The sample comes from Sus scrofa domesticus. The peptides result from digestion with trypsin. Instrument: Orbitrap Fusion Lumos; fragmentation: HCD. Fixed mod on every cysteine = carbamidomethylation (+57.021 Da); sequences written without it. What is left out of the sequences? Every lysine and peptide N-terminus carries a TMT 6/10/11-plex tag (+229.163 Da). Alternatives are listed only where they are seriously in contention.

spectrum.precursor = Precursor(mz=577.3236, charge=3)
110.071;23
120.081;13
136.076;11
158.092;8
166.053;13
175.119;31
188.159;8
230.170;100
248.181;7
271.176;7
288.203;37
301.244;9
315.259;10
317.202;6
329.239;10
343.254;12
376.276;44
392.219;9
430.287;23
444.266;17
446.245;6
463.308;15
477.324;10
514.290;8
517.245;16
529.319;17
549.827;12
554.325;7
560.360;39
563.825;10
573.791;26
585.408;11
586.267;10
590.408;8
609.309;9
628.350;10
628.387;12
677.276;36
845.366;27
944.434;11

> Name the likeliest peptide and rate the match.
DGDCPAVLIPSK (99%)

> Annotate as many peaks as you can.
intact tag = 230.170, a1 = 317.202, y1 = 376.276, y2 = 463.308, b3 = 517.245, y3 = 560.360, b4 = 677.276, b6 = 845.366, b7 = 944.434

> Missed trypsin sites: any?
No missed sites.

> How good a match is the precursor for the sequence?
+0.2 ppm, based on a calculated m/z of 577.3235.

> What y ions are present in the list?
y1, y2 and y3.

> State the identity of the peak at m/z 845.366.
For m/z 845.366, the assignment is b6: the first 6 residues (DGDCPA), charge 1+.